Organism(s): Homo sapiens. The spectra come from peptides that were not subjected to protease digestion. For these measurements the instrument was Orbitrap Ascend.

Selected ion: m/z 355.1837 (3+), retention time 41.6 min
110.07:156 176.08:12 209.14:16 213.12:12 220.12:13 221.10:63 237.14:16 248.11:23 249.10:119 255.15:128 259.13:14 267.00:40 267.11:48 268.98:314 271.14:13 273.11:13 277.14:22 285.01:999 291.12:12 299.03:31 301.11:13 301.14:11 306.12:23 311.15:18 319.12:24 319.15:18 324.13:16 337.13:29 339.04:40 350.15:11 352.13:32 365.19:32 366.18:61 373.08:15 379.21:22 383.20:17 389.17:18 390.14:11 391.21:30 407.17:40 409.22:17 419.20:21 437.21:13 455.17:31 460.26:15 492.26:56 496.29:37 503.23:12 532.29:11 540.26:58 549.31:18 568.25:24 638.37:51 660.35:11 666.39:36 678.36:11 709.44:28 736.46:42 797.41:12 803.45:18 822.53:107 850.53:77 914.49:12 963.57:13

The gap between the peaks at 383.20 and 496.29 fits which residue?
Observed 113.09, residue mass 113.08, matched to leucine or isoleucine (L/I).

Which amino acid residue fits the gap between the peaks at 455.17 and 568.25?
The gap is 113.08, which matches leucine or isoleucine (L/I), residue mass 113.08.

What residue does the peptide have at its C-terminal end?
V, that is, valine.

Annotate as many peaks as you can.
imm H = 110.07, y2-H2O = 237.14, y2 = 255.15, y3-H2O = 365.19, y3-NH3 = 366.18, y3 = 383.20, b4 = 455.17, y4 = 496.29, a5 = 540.26, b5 = 568.25, y6 = 666.39, y7 = 803.45, y8-H2O = 914.49

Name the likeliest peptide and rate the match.
MEHGIIQHV
Certainty: firm, 99%

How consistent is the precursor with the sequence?
The mass error is +1.1 ppm, as the calculated m/z is 355.1833.

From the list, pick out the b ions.
b4 and b5.

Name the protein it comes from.
DEP domain-containing mTOR-interacting protein (DEPTOR, Q8TB45), residues 194 to 202.

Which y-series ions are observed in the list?
y2, y3, y4, y6 and y7.